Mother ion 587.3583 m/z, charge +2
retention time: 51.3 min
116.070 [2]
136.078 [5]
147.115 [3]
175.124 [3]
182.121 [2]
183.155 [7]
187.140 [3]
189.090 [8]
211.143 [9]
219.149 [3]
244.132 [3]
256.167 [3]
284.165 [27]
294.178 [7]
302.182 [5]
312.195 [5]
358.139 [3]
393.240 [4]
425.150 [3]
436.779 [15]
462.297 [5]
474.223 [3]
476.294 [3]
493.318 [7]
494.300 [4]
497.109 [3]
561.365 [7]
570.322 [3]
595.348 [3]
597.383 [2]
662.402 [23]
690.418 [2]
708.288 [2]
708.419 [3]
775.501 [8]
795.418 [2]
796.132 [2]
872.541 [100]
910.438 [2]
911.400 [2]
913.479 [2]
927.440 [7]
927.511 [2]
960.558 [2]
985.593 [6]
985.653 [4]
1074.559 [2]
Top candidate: STLPLTVTITK (99%)
Mods: none | Precursor mass error: +0.3 ppm | Matched intensity: 67% | Bond coverage: 7 of 10 | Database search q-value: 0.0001 | Neutral mass: 1172.702 Da
Explained peaks:
147.12: y1
462.30: y4
561.37: y5
662.40: y6
775.50: y7
872.54: y8
436.78: y8^2
985.65: y9
493.32: y9^2
189.09: b2
284.17: b3-18
494.30: b5-18
595.35: b6-18
312.20: TLP internal

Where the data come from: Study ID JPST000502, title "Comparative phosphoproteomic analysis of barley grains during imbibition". Embryos from imbibed half-grains were extracted in 8 M urea, digested with Lys-C and trypsin, and SDB-XC desalted. Phosphopeptides were enriched by HAMMOC titania tips and analysed by LC-MS/MS on a TripleTOF 5600. Experimental condition: organism: Hordeum vulgare; strain: Golden Promise; material: embryo; extract: phosphopeptide enrichment (HAMMOC, titania). Digestion: trypsin. Tandem mass spectra were obtained on TripleTOF 5600.